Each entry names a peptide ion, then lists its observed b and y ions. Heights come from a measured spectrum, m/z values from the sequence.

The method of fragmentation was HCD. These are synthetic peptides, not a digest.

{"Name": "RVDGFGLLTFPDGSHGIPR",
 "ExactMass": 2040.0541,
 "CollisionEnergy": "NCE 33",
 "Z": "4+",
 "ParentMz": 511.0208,
 "peaks": [[959.531, 2, "b9"], [935.469, 25, "y9"], [858.483, 6, "b8"], [838.417, 8, "y8"], [745.399, 42, "b7"], [723.390, 9, "y7"], [666.368, 4, "y6"], [648.838, 4, "y12 2+"], [632.315, 49, "b6"], [592.296, 8, "y11 2+"], [579.336, 7, "y5"], [575.294, 5, "b5"], [541.773, 22, "y10 2+"], [480.269, 1, "b9 2+"], [468.238, 100, "y9 2+"], [442.277, 11, "y4"], [428.225, 7, "b4"], [419.712, 6, "y8 2+"], [385.256, 1, "y3"], [371.204, 3, "b3"], [362.198, 10, "y7 2+"], [361.517, 1, "y10 3+"], [316.661, 2, "b6 2+"], [312.495, 5, "y9 3+"], [290.172, 3, "y5 2+"], [272.172, 9, "y2"], [175.119, 4, "y1"]]}

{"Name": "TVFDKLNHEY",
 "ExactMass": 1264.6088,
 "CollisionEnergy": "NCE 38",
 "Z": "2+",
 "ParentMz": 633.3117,
 "peaks": [[1065.500, 33, "y8"], [955.500, 7, "b8"], [918.432, 17, "y7"], [803.405, 18, "y6"], [704.398, 7, "b6"], [675.310, 20, "y5"], [562.226, 33, "y4"], [533.254, 10, "y8 2+"], [448.183, 61, "y3"], [201.123, 100, "b2"], [182.081, 54, "y1"]]}

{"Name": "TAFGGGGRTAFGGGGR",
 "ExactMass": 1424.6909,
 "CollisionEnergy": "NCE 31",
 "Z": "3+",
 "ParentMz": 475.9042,
 "peaks": [[876.432, 1, "b10"], [722.358, 3, "y8"], [704.347, 2, "b8"], [662.829, 9, "y15 2+"], [627.310, 99, "y14 2+"], [626.297, 1, "b15 2+"], [621.310, 3, "y7"], [597.786, 1, "b14 2+"], [553.776, 100, "y13 2+"], [550.273, 4, "y6"], [525.265, 23, "y12 2+"], [496.755, 4, "y11 2+"], [468.244, 1, "y10 2+"], [439.733, 1, "y9 2+"], [403.205, 4, "y5"], [403.201, 4, "b9 2+"], [352.677, 1, "b8 2+"], [346.183, 1, "y4"], [320.160, 1, "b3"], [289.162, 1, "y3"], [275.640, 1, "y6 2+"], [232.140, 1, "y2"], [175.119, 2, "y1"], [173.092, 16, "b2"]]}

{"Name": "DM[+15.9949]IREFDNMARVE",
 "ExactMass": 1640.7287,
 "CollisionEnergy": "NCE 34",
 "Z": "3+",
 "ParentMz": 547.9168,
 "peaks": [[1037.436, 10, "b8"], [981.446, 2, "y8"], [923.393, 10, "b7"], [834.377, 7, "y7"], [808.366, 4, "b6"], [719.350, 22, "y6"], [698.311, 4, "b11 2+"], [690.340, 35, "y11 2+"], [633.798, 12, "y10 2+"], [605.308, 30, "y5"], [532.255, 4, "b4"], [474.267, 100, "y4"], [462.200, 5, "b7 2+"], [404.687, 1, "b6 2+"], [403.230, 19, "y3"], [376.154, 1, "b3"], [331.152, 3, "b5 2+"], [303.157, 3, "y5 2+"], [266.631, 2, "b4 2+"], [263.070, 23, "b2"], [247.129, 7, "y2"], [148.060, 76, "y1"]]}

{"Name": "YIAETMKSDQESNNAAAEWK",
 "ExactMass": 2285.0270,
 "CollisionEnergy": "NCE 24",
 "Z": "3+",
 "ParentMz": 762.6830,
 "peaks": [[1449.624, 2, "y13"], [1383.610, 1, "b12"], [1362.592, 1, "y12"], [1296.578, 1, "b11"], [1247.565, 1, "y11"], [1167.535, 1, "b10"], [1119.506, 2, "y10"], [1061.989, 4, "y19 2+"], [1039.476, 1, "b9"], [1005.447, 100, "y18 2+"], [990.464, 8, "y9"], [977.428, 1, "b18 2+"], [969.929, 13, "y17 2+"], [905.407, 14, "y16 2+"], [903.432, 5, "y8"], [877.388, 1, "b16 2+"], [854.883, 5, "y15 2+"], [841.870, 4, "b15 2+"], [837.417, 1, "b7"], [806.351, 2, "b14 2+"], [789.389, 9, "y7"], [789.363, 9, "y14 2+"], [749.330, 1, "b13 2+"], [725.316, 1, "y13 2+"], [709.323, 1, "b6"], [692.308, 2, "b12 2+"], [675.346, 6, "y6"], [648.792, 2, "b11 2+"], [624.286, 1, "y11 2+"], [604.309, 7, "y5"], [584.271, 1, "b10 2+"], [578.282, 1, "b5"], [560.257, 1, "y10 2+"], [533.272, 5, "y4"], [495.736, 1, "y9 2+"], [477.234, 3, "b4"], [462.235, 4, "y3"], [452.220, 1, "y8 2+"], [395.198, 1, "y7 2+"], [348.192, 7, "b3"], [333.192, 9, "y2"], [277.155, 34, "b2"], [147.113, 2, "y1"]]}

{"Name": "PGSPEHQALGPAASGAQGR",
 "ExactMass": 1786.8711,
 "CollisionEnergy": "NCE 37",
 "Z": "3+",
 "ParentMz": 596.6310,
 "peaks": [[1055.559, 21, "y12"], [984.522, 26, "y11"], [974.469, 27, "b10"], [917.448, 9, "b9"], [871.438, 93, "y10"], [814.417, 48, "y9"], [804.363, 26, "b8"], [733.326, 13, "b7"], [717.364, 62, "y8"], [646.327, 99, "y7"], [605.268, 33, "b6"], [575.290, 100, "y6"], [571.783, 9, "b12 2+"], [488.258, 46, "y5"], [468.209, 19, "b5"], [407.712, 12, "y9 2+"], [402.685, 35, "b8 2+"], [367.167, 73, "b7 2+"], [360.199, 9, "y3"], [339.166, 11, "b4"], [303.138, 10, "b6 2+"], [242.114, 25, "b3"], [175.119, 11, "y1"], [155.081, 49, "b2"]]}

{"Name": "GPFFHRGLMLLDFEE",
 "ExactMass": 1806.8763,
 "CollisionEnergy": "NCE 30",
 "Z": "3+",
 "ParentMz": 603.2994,
 "peaks": [[1384.719, 4, "b12"], [1359.673, 1, "y11"], [1269.693, 1, "b11"], [1156.608, 2, "b10"], [1043.524, 3, "b9"], [912.484, 3, "b8"], [830.919, 11, "b14 2+"], [766.398, 18, "b13 2+"], [742.378, 2, "b6"], [692.863, 100, "b12 2+"], [635.350, 13, "b11 2+"], [586.277, 2, "b5"], [578.808, 31, "b10 2+"], [522.266, 18, "b9 2+"], [456.746, 5, "b8 2+"], [449.218, 1, "b4"], [424.171, 1, "y3"], [302.150, 5, "b3"], [155.081, 4, "b2"], [148.060, 61, "y1"]]}

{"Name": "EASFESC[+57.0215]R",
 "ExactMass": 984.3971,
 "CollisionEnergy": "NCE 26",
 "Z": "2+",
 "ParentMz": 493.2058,
 "peaks": [[856.362, 4, "y7"], [785.325, 55, "y6"], [698.293, 31, "y5"], [564.230, 1, "b5"], [551.224, 100, "y4"], [435.187, 1, "b4"], [428.685, 2, "y7 2+"], [422.182, 81, "y3"], [393.166, 11, "y6 2+"], [349.650, 17, "y5 2+"], [335.150, 9, "y2"], [288.119, 4, "b3"], [276.116, 1, "y4 2+"], [201.087, 15, "b2"], [175.119, 5, "y1"]]}

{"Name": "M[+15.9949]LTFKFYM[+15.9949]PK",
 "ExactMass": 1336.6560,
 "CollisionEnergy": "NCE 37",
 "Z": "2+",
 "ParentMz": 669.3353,
 "peaks": [[1077.544, 10, "y8"], [976.496, 8, "y7"], [947.470, 8, "b7"], [829.428, 11, "y6"], [784.406, 5, "b6"], [701.333, 19, "y5"], [637.338, 29, "b5"], [554.264, 8, "y4"], [539.276, 5, "y8 2+"], [415.217, 4, "y6 2+"], [391.201, 14, "y3"], [362.174, 16, "b3"], [261.127, 47, "b2"], [244.166, 100, "y2"], [147.113, 37, "y1"]]}

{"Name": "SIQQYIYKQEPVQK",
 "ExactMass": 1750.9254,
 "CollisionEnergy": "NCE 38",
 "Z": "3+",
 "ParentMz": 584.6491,
 "peaks": [[1295.699, 10, "y10"], [1132.636, 14, "y9"], [1019.552, 40, "y8"], [856.489, 28, "y7"], [776.412, 4, "y12 2+"], [728.394, 26, "y6"], [712.383, 7, "y11 2+"], [648.353, 7, "y10 2+"], [620.304, 2, "b5"], [600.335, 16, "y5"], [566.822, 5, "y9 2+"], [510.280, 13, "y8 2+"], [471.293, 100, "y4"], [457.241, 3, "b4"], [428.748, 7, "y7 2+"], [374.240, 11, "y3"], [329.182, 8, "b3"], [275.171, 37, "y2"], [236.150, 3, "y4 2+"], [201.123, 39, "b2"], [147.113, 34, "y1"]]}

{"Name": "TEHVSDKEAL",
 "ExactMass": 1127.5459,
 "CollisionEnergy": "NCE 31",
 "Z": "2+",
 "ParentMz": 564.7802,
 "peaks": [[997.458, 6, "b9"], [926.421, 10, "b8"], [898.463, 22, "y8"], [797.379, 12, "b7"], [761.404, 29, "y7"], [669.284, 17, "b6"], [662.336, 36, "y6"], [554.257, 5, "b5"], [514.256, 6, "y9 2+"], [499.233, 27, "b9 2+"], [467.225, 23, "b4"], [463.714, 23, "b8 2+"], [449.735, 100, "y8 2+"], [368.156, 80, "b3"], [231.098, 10, "b2"], [203.139, 25, "y2"], [132.102, 17, "y1"]]}

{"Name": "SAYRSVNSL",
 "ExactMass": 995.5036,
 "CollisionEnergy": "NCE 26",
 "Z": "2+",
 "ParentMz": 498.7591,
 "peaks": [[909.479, 3, "y8"], [865.416, 53, "b8"], [838.442, 54, "y7"], [778.384, 100, "b7"], [675.378, 10, "y6"], [664.341, 54, "b6"], [565.273, 8, "b5"], [478.241, 9, "b4"], [433.212, 21, "b8 2+"], [389.696, 12, "b7 2+"], [333.177, 9, "y3"], [332.674, 2, "b6 2+"], [322.140, 2, "b3"], [219.134, 56, "y2"], [159.076, 30, "b2"], [132.102, 29, "y1"]]}

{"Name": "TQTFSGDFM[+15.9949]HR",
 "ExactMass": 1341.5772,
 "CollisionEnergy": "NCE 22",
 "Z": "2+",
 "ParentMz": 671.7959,
 "peaks": [[1113.478, 100, "y9"], [1012.431, 55, "y8"], [865.362, 78, "y7"], [778.330, 40, "y6"], [557.243, 70, "y9 2+"], [331.161, 34, "b3"], [230.114, 99, "b2"], [175.119, 28, "y1"]]}